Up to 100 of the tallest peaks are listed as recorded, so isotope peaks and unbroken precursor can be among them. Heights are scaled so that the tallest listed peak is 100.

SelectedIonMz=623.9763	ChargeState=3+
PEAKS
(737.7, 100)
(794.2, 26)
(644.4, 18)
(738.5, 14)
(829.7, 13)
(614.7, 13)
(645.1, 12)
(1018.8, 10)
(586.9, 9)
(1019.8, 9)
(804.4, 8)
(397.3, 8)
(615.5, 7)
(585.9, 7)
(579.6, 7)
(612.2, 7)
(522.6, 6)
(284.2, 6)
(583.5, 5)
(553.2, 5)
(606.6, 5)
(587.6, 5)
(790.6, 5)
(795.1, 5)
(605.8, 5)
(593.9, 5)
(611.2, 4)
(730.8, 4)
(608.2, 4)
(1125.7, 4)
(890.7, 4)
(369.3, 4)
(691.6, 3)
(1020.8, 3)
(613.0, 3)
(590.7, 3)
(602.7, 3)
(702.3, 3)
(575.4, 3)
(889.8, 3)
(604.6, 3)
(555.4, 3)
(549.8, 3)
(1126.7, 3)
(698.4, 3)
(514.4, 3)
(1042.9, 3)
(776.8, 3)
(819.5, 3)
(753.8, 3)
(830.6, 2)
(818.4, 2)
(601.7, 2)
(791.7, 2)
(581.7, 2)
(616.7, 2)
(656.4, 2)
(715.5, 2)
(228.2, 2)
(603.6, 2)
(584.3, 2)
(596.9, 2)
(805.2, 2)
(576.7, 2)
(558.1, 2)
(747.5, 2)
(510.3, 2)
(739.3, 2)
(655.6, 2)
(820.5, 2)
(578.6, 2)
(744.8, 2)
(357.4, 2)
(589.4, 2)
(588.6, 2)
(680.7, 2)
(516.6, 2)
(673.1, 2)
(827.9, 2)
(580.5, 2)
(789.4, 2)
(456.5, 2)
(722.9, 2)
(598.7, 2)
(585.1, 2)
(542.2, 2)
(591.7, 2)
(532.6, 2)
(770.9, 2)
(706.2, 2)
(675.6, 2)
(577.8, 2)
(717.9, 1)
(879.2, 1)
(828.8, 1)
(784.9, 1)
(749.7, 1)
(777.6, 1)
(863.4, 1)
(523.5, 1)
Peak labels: 737.7 = y11++ | 794.2 = y12++ | 644.4 = y10++ | 829.7 = y13++ | 586.9 = y9++ | 397.3 = b4+ | 522.6 = y8++ | 284.2 = b3+ | 583.5 = b5+ | 698.4 = b6+ | 584.3 = b5+ M+1
Ranked matches: {"DPALWDEPLEFRPER": "90%"}
Calculated mass: 1868.9057 Da
Precursor error: +0.7 ppm
Bonds covered: 6 of 14
Residues the ladder does not order: D1-P2, P8-R15

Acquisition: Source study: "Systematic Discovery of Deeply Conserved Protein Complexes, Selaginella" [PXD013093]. The sample analysed here came from Selaginella moellendorffii. Sample details: run type: fraction series; material: green tissue; extract: native protein extract, size exclusion chromatography; fraction: SEC fraction 04. Protein digestion was performed with trypsin. Note that the instrument was Orbitrap Fusion Lumos. MS2 resolution: low (0.5 m/z tolerance).